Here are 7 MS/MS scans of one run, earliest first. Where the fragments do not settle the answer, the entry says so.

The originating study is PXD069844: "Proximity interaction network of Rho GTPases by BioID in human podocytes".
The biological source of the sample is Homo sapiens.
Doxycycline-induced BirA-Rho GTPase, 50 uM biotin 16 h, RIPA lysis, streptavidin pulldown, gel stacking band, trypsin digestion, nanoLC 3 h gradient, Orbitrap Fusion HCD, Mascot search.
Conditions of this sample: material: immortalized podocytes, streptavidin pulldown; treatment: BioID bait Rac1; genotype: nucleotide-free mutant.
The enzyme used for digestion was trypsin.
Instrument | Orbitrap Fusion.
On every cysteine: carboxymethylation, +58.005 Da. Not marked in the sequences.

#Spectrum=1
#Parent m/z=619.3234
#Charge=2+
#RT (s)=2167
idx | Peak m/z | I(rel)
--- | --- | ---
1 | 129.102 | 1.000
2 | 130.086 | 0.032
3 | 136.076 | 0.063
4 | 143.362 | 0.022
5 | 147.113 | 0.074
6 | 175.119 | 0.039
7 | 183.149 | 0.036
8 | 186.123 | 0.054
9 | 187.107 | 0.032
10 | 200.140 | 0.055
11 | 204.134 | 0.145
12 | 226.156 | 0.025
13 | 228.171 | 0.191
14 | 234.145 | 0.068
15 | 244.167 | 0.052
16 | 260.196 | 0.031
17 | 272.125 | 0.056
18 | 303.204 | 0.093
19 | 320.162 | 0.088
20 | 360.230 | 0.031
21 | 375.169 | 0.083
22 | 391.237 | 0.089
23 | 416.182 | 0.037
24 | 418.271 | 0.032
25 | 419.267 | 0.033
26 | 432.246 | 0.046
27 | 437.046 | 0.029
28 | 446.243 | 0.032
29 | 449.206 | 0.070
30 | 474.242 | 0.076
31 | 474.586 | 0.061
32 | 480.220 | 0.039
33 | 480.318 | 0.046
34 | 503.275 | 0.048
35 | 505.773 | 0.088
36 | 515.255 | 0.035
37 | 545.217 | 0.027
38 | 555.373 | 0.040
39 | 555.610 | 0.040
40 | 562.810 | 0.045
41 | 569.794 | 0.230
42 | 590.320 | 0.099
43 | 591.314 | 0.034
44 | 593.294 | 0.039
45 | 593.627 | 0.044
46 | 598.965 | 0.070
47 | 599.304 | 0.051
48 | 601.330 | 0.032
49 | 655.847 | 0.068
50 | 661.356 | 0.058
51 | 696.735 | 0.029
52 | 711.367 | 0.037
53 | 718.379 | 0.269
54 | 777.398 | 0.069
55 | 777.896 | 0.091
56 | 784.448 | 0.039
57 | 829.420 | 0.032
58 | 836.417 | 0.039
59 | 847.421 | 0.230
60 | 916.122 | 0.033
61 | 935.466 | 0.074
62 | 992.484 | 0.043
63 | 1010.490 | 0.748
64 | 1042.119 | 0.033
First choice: VKYEGASAEVGK
Match probability: 99%
Also possible: none close
Theoretical neutral mass: 1236.6350 Da
Error: -2.2 ppm
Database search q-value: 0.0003
Ions assigned:
- y(1), 147.11
- y(2), 204.13
- y(3), 303.20
- y(4), 432.25
- y(5), 503.28
- y(6), 590.32
- y(7), 661.36
- y(8), 718.38
- y(9), 847.42
- y(10), 1010.49
- y(11)^2+, 569.79
- b(2), 228.17
- b(3), 391.24
- b(9), 935.47
- y(1)-H2O, 129.10
- y(1)-NH3, 130.09
- y(2)-H2O, 186.12
- y(2)-NH3, 187.11
- y(9)-H2O, 829.42
- y(10)-H2O, 992.48
- imm. Y, 136.08

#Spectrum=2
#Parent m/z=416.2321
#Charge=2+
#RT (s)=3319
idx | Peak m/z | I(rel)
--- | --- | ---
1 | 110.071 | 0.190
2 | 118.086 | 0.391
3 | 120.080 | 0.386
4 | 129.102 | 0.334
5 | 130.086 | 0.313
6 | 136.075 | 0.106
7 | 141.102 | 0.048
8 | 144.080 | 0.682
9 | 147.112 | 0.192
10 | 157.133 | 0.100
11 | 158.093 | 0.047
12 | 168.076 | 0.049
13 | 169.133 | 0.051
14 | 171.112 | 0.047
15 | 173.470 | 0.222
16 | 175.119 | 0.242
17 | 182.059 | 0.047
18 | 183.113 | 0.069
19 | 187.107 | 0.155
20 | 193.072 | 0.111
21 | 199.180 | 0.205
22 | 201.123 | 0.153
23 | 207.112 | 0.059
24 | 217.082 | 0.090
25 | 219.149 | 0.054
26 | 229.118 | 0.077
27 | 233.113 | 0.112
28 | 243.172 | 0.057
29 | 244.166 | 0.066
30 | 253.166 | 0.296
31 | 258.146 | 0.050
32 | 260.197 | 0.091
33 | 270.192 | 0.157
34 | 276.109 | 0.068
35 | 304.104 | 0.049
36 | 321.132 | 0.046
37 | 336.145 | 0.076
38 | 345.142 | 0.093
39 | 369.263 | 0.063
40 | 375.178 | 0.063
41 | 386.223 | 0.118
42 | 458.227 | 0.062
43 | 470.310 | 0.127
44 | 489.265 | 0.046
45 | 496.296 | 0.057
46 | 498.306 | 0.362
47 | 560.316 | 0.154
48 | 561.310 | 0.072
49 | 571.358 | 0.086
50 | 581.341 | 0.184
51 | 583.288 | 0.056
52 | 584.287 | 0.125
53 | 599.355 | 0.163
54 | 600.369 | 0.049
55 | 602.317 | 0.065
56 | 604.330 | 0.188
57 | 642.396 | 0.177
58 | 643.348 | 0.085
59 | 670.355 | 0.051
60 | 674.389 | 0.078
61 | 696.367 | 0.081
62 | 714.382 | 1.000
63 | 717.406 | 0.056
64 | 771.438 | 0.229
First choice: LRVETDV
Match probability: 98%
Also possible: none close
Theoretical neutral mass: 830.4498 Da
Error: -0.2 ppm
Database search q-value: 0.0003
Ions assigned:
- y(1), 118.09
- y(2), 233.11
- b(2), 270.19
- b(3), 369.26
- b(4), 498.31
- b(5), 599.36
- b(6), 714.38
- b(2)-NH3, 253.17
- b(5)-H2O, 581.34
- b(6)-H2O, 696.37
- a(4), 470.31
- a(5), 571.36

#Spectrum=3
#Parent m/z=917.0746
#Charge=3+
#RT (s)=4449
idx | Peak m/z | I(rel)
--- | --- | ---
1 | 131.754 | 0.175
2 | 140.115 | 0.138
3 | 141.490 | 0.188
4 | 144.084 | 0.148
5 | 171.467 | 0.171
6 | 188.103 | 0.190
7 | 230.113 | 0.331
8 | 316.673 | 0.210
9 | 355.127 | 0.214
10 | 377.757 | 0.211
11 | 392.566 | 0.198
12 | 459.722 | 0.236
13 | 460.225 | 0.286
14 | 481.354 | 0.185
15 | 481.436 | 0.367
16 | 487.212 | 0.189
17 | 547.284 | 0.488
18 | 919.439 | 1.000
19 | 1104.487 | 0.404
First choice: TQAFQEQEQGQGQGQGEPCISSTPR
Match probability: 60%
Also possible: none close
Ions assigned:
- y(5), 547.28
- y(8)^2+, 459.72
- y(10), 1104.49
- b(2), 230.11

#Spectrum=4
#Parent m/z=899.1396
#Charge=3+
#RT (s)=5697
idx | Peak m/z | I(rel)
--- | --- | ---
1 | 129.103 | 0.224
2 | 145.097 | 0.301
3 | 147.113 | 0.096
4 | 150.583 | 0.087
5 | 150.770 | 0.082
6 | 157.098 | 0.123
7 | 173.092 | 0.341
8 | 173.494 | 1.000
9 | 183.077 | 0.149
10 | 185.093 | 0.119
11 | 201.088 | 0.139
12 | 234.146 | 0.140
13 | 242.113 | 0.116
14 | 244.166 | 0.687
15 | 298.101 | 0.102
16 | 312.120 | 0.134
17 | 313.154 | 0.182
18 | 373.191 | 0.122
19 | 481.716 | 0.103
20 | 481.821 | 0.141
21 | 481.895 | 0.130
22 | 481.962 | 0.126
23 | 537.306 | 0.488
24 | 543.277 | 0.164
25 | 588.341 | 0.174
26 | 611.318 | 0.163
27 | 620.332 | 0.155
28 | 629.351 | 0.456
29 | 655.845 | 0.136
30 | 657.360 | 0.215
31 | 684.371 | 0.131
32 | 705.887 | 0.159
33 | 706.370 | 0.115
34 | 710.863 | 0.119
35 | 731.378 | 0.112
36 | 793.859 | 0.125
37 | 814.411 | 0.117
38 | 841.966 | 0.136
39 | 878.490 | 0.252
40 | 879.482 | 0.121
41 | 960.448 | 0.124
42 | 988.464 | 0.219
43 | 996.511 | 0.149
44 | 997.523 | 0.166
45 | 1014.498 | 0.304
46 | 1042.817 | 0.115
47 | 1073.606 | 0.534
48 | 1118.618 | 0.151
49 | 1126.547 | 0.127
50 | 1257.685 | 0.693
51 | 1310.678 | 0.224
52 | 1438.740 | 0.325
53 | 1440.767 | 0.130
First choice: TASAETPRPSQLAQPSPFQLSASVPK
Match probability: 90%
Also possible: none close
Theoretical neutral mass: 2694.3977 Da
Error: -0.3 ppm
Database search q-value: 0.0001
Ions assigned:
- y(1), 147.11
- y(2), 244.17
- y(6), 588.34
- y(10), 1073.61
- y(10)^2+, 537.31
- y(12), 1257.69
- y(12)^2+, 629.35
- y(21)^2+, 1118.62
- b(2), 173.09
- b(8), 814.41
- b(11), 1126.55
- b(12)^2+, 620.33
- b(13), 1310.68
- b(13)^2+, 655.85
- b(14), 1438.74
- y(1)-H2O, 129.10
- y(13)-H2O^2+, 684.37
- b(3)-H2O, 242.11
- b(4)-H2O, 313.15
- b(12)-H2O^2+, 611.32
- b(14)-H2O^2+, 710.86
- a(2), 145.10
- internal PS-CO, 157.10
- internal AE-H2O, 183.08
- internal PS, 185.09
- internal AE, 201.09
- internal PFQ, 373.19

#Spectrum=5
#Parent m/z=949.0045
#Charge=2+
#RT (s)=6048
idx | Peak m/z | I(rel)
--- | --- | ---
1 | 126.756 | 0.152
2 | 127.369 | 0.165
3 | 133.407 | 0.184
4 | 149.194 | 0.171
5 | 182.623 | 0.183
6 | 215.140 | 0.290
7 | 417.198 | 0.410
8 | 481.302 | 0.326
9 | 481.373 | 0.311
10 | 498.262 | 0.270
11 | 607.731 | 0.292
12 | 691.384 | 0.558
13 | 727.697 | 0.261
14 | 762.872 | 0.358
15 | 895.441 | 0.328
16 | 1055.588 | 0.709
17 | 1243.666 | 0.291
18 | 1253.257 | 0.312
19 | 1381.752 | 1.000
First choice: TLSDVPSAAPQNLSLEVR
Match probability: 60%
Also possible: none close
Ions assigned:
- y(9), 1055.59
- y(13), 1381.75
- y(13)^2+, 691.38
- b(2), 215.14
- b(4), 417.20
- b(5)-H2O, 498.26

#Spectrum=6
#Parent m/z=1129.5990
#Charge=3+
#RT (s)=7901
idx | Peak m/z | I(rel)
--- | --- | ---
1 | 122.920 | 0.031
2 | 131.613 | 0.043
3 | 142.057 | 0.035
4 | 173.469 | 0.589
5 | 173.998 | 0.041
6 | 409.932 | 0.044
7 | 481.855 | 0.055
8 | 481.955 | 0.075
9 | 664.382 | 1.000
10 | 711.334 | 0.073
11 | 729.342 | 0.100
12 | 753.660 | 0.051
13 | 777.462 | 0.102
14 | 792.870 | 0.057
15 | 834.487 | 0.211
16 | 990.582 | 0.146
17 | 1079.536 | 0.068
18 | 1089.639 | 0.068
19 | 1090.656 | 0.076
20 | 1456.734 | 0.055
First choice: LEDQAATPTGLGSLTPSAAGSTASLVGVGLPPPTPR
Match probability: 60%
Also possible: none close
Ions assigned:
- y(6), 664.38
- y(7), 777.46
- y(8), 834.49
- y(10), 990.58
- y(11), 1089.64
- b(7), 729.34
- b(7)-H2O, 711.33
- b(11)-H2O, 1079.54

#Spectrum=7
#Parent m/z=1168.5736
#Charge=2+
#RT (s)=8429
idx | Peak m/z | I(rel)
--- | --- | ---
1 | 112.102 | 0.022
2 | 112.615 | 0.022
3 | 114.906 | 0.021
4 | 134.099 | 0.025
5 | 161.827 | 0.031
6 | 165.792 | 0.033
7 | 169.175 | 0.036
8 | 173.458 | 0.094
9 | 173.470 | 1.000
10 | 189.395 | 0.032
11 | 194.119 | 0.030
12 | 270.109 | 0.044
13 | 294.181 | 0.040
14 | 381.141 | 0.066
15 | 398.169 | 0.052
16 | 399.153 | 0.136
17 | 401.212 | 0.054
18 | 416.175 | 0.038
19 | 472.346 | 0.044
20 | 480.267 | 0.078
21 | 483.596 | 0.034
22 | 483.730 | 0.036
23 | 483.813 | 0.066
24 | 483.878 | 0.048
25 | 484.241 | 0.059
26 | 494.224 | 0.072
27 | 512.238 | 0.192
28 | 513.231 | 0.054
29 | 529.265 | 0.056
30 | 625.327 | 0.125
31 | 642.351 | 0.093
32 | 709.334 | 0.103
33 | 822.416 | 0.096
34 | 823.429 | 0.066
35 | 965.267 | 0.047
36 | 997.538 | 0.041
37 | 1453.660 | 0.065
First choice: QGTELLIQSDNDTVINDWFK
Match probability: 90%
Also possible: none close
Theoretical neutral mass: 2335.1332 Da
Error: -0.2 ppm
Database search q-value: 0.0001
Ions assigned:
- y(2), 294.18
- y(3), 480.27
- y(5), 709.33
- y(6), 822.42
- y(12), 1453.66
- b(4), 416.18
- b(5), 529.27
- b(6), 642.35
- b(3)-NH3, 270.11
- b(4)-H2O, 398.17
- b(4)-NH3, 399.15
- b(5)-NH3, 512.24
- b(6)-NH3, 625.33